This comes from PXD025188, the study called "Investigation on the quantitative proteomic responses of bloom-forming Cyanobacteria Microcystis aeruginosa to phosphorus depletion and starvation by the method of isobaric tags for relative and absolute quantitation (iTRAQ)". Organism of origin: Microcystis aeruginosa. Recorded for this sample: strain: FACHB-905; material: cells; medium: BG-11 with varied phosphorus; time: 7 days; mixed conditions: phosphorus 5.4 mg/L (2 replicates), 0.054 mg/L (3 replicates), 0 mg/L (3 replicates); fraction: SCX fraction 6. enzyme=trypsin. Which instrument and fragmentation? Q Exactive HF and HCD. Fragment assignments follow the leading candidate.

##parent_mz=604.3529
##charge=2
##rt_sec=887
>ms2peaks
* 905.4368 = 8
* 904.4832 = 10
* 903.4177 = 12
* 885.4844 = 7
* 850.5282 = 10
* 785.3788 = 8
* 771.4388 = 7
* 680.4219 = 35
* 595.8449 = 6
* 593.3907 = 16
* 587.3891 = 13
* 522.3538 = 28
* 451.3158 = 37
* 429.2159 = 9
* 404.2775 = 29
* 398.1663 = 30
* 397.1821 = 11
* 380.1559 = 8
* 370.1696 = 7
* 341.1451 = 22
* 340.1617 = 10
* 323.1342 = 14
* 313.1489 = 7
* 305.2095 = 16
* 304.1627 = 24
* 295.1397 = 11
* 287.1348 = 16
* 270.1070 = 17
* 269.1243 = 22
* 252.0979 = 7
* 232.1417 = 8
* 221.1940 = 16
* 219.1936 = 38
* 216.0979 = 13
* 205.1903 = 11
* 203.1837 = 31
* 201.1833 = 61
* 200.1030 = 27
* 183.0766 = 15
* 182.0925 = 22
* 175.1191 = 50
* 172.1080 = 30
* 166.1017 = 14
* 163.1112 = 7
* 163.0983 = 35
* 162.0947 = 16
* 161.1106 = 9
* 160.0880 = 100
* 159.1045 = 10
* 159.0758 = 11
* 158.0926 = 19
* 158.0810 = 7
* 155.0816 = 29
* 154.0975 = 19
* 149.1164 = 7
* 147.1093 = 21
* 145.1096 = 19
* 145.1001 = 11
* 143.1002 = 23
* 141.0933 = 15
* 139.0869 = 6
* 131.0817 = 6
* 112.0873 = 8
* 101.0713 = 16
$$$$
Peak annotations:
  451.3158 y1
  680.4219 y4
  398.1663 b5-NH3
  172.1080 a2
  522.3538 y2
  200.1030 b2
  341.1451 b4-NH3
  182.0925 b2-H2O
  269.1243 b3-H2O
  270.1070 b3-NH3
  287.1348 b3
  593.3907 y3
  101.0713 a1
  305.2095 cleaved tag
  183.0766 b2-NH3
  216.0979 internal SAG
  397.1821 b5-H2O
  340.1617 b4-H2O
  850.5282 y6
Interpretation: QASAGLSAAK[iTRAQ8plex]
Assignment confidence: 99%
Formula: C44[13C]7H90N15[15N]O17 | Mass error: +3.1 ppm | From protein: Phycocyanin alpha subunit (cpcA1, B0JHB6) | Residues: 33-42 | Organism: Microcystis aeruginosa